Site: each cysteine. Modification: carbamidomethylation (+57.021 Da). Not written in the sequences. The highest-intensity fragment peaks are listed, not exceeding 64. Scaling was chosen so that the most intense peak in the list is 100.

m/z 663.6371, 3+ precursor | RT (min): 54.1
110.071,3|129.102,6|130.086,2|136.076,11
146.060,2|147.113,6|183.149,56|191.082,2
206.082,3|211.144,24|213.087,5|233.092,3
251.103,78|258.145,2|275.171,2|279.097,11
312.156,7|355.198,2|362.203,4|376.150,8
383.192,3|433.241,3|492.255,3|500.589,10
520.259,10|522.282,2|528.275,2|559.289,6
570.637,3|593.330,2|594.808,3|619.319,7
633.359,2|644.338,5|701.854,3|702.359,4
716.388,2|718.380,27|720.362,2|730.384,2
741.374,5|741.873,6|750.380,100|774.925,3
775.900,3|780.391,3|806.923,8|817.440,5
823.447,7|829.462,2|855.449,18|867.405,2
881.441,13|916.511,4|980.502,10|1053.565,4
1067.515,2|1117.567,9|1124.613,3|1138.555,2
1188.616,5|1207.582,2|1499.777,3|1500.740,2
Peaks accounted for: 147.113: y1 +K, 718.380: y12++, 775.900: y13++ +D, 279.097: b2 +DY, 129.102: y1-H2O, 130.086: y1-NH3, 251.103: a2, 136.076: Imm-Y
Ranked matches:
  DYCDNSRYNILEEVAK, 90%
Formula: C84H129N23O31S
Theoretical neutral mass: 1987.8946 Da
Explained intensity: 26%
Bond coverage: 4 of 15
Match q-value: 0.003
Order not fixed by the main ion series: D1-Y2, N5-A15
Another precursor seems to contribute: DYPLPDVAHVTM(ox)LSASQK (3+, m/z 663.33): 275.171: y2, 362.203: y3, 376.150: b3, 433.241: y4, 633.359: y6, 780.391: y7, 881.441: y8, 980.502: y9, 1117.567: y10

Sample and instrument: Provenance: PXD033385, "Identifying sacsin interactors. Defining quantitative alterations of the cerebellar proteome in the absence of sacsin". Organisms in this study: Homo sapiens and Mus musculus. Conditions of this sample: strain: C57BL/6; material: cerebellum; genotype: Sacs knockout; extract: whole tissue lysate (8 M urea); method: Orbitrap Exploris 480. Protease: trypsin. Fragmentation | HCD.